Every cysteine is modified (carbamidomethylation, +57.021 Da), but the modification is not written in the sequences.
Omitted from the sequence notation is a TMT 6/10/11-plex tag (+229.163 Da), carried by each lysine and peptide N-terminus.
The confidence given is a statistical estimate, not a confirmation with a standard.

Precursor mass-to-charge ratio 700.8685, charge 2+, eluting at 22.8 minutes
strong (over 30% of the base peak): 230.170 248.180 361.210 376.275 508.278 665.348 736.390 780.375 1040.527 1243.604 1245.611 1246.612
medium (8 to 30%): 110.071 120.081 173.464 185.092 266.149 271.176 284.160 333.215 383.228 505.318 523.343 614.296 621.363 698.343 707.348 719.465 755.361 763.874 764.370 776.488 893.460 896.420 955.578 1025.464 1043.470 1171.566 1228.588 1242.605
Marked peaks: 376.28 y1+ | 505.32 y2+ | 665.35 y3+ | 780.38 y4+ | 893.46 y5+ | 1040.53 y6+ | 361.21 b1+ | 508.28 b2+ | 621.36 b3+ | 736.39 b4+ | 896.42 b5+ | 1025.46 b6+ | 333.22 a1+ | 120.08 immonium F | 230.17 whole tag
Match: MFIDCEK 0.99
Calculated monoisotopic mass: 1399.7245 Da
Precursor mass error: -1.5 ppm
Bond coverage: 6 of 6
From protein: CRAL-TRIO domain-containing protein (CTHT_0016350, G0S286)
Taxon: Chaetomium thermophilum

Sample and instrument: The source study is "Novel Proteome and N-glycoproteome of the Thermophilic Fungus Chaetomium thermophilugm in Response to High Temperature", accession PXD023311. Species sampled: Thermochaetoides thermophila. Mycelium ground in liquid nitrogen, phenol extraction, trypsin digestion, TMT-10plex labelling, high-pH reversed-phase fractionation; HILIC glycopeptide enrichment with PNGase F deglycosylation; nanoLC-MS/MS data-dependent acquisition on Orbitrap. Sample details: strain: CGMCC 3.17990; material: mycelium; medium: CCM medium; time: 3 days growth; temperature: 30, 50 and 55 °C mixed in one TMT set; fraction: 18. Proteins were subjected to digestion with trypsin. The instrument in this experiment was Q Exactive Plus; ions were fragmented by HCD.